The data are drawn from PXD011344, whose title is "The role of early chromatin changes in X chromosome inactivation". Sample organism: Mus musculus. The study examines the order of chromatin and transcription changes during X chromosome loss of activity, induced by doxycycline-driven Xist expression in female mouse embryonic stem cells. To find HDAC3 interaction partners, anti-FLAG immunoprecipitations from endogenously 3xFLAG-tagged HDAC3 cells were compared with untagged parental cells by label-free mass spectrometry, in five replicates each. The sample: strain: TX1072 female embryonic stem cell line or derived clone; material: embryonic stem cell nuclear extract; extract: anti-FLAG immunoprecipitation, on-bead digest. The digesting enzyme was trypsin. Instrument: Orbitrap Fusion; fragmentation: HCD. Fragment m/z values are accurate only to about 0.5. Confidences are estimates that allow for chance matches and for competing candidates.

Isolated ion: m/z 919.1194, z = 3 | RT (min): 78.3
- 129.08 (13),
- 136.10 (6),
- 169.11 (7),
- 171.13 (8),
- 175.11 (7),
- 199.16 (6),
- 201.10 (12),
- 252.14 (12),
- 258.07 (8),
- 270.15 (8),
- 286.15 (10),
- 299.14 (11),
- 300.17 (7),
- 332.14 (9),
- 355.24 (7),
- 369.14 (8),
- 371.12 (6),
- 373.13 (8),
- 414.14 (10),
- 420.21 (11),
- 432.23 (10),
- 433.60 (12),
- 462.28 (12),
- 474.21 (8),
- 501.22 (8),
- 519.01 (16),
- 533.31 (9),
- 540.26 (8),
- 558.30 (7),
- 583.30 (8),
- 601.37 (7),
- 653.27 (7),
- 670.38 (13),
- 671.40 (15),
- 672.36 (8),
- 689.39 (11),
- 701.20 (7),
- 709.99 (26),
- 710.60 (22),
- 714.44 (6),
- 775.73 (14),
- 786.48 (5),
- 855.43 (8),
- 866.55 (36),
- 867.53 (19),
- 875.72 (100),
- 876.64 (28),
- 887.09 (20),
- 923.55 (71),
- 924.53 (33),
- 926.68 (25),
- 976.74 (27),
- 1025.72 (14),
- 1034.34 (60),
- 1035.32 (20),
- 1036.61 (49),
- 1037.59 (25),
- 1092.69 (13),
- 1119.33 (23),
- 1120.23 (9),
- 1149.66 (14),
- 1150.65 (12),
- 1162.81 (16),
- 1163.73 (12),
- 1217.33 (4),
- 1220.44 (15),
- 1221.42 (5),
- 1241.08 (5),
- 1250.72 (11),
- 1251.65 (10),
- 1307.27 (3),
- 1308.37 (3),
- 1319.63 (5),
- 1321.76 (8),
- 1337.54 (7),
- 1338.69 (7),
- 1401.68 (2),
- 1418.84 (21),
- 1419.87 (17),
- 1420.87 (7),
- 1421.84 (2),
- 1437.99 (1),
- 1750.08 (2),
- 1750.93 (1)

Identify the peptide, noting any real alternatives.
GASTDSGIDTTPCMPATILGPVHLTGSR - 99%

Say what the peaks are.
875.72 = y17^2, 923.55 = y9, 1034.34 = y20^2, 1036.61 = y10, 866.55 = y8, 924.53 = y9+i, 976.74 = y19^2, 709.99 = y14^2, 1037.59 = y10+i, 1119.33 = y22^2, 1418.84 = y14, 867.53 = y8+i, 1419.87 = y14+i, 1162.81 = y23^2, 519.01 = y10^2, 671.40 = b8-18, 1220.44 = y24^2, 775.73 = y15^2 or y23^3, 1149.66 = y11, 670.38 = y6, 129.08 = b2, 462.28 = y9^2, 1150.65 = y11+i, 689.39 = b8, 420.21 = y4, 299.14 = b4-18, 1250.72 = y12, 1251.65 = y12+i, 414.14 = b5-18, 432.23 = b5, 533.31 = y5, 672.36 = b8-18+i, 1321.76 = y13, 501.22 = b6-18, 653.27 = y6-17, 558.30 = b7-18, 1338.69 = b14+i, 1337.54 = b14, 175.11 = y1, 786.48 = b9-18, 1319.63 = b14-18, 1750.08 = y17, 1750.93 = y17+i

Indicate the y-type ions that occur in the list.
y1, y4, y5, y6, y8, y9, y10, y11, y12, y13, y14, y17, y19, y20, y22, y23 and y24.

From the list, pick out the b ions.
b2, b5, b8 and b14.